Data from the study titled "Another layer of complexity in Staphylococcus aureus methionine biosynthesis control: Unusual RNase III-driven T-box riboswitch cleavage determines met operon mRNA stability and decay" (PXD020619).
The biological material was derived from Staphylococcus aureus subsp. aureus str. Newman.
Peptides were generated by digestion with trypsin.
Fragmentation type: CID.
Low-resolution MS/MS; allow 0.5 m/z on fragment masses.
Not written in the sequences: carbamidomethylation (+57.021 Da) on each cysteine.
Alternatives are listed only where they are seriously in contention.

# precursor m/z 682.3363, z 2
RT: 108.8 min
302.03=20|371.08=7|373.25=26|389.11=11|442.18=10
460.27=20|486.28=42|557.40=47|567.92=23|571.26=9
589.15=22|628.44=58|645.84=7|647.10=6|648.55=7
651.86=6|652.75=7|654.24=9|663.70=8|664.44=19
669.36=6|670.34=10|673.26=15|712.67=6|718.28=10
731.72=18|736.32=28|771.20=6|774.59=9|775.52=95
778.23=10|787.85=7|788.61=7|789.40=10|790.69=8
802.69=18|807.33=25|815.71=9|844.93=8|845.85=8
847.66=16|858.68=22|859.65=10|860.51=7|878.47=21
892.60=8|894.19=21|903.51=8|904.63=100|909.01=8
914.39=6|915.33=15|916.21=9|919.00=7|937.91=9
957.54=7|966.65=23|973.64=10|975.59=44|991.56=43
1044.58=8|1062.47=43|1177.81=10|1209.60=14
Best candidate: ADDSAEFAALAFK[+8.0142] (confidence 99%)
Mods: a heavy SILAC label on K13
Bond coverage: 10 of 12
Neutral mass: 1362.658 Da
Residues the ladder does not order: D3-S4, A11-F12
Assigned peaks:
302.03=20 "b(3) or y(2)"|371.08=7 "b(4)-H2O"|373.25=26 "y(3)"|389.11=11 "b(4)"|442.18=10 "b(5)-H2O"
460.27=20 "b(5)"|486.28=42 "y(4)"|557.40=47 "y(5)"|567.92=23 "n/a"|571.26=9 "b(6)-H2O"
589.15=22 "b(6)"|628.44=58 "y(6)"|645.84=7 "n/a"|647.10=6 "y(12)++"|648.55=7 "n/a"
651.86=6 "n/a"|652.75=7 "n/a"|654.24=9 "n/a"|663.70=8 "n/a"|664.44=19 "n/a"
669.36=6 "n/a"|670.34=10 "n/a"|673.26=15 "precursor-H2O++"|712.67=6 "n/a"|718.28=10 "b(7)-H2O"
731.72=18 "n/a"|736.32=28 "b(7)"|771.20=6 "n/a"|774.59=9 "n/a"|775.52=95 "y(7)"
778.23=10 "n/a"|787.85=7 "n/a"|788.61=7 "n/a"|789.40=10 "b(8)-H2O"|790.69=8 "n/a"
802.69=18 "n/a"|807.33=25 "b(8)"|815.71=9 "n/a"|844.93=8 "n/a"|845.85=8 "n/a"
847.66=16 "n/a"|858.68=22 "n/a"|859.65=10 "n/a"|860.51=7 "n/a"|878.47=21 "b(9)"
892.60=8 "n/a"|894.19=21 "n/a"|903.51=8 "n/a"|904.63=100 "y(8)"|909.01=8 "n/a"
914.39=6 "n/a"|915.33=15 "n/a"|916.21=9 "n/a"|919.00=7 "n/a"|937.91=9 "n/a"
957.54=7 "y(9)-H2O"|966.65=23 "n/a"|973.64=10 "n/a"|975.59=44 "y(9)"|991.56=43 "b(10)"
1044.58=8 "b(11)-H2O or y(10)-H2O"|1062.47=43 "y(10) or b(11)"|1177.81=10 "y(11)"|1209.60=14 "b(12)"